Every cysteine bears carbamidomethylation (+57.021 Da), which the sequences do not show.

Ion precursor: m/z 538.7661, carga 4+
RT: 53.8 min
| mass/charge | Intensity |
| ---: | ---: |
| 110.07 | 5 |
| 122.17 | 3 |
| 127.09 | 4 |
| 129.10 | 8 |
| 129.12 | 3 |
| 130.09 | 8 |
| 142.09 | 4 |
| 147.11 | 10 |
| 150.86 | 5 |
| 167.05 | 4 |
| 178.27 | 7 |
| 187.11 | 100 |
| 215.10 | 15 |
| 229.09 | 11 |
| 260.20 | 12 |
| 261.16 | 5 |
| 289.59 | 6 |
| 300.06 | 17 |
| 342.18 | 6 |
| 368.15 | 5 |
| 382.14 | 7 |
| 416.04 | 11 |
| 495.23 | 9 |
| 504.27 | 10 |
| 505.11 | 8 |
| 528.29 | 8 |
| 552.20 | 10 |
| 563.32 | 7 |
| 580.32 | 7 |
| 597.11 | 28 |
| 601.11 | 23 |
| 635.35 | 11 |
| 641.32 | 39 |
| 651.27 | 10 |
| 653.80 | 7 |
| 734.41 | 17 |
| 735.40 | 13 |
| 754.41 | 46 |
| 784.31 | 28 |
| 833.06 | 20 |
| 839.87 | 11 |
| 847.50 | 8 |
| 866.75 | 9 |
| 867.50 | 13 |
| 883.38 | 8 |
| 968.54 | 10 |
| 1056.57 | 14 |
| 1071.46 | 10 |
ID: DVTTEHEGEVSTILHDEIK
Reliability: confident
Modified residues: none | Calculated monoisotopic mass: 2151.0332 Da | Backbone bonds with an ion: 9 of 18 | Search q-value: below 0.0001
What each peak is:
147.11	y1
260.20	y2
504.27	y4
641.32	y5
754.41	y6
867.50	y7
968.54	y8
528.29	y9^2+
215.10	b2
129.10	y1-18
130.09	y1-17
187.11	a2
368.15	int TEH
382.14	int HDE
110.07	immonium H

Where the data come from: This one is from Staphylococcus aureus. Digestion of the proteins employed trypsin. These spectra were measured on Orbitrap Fusion Lumos.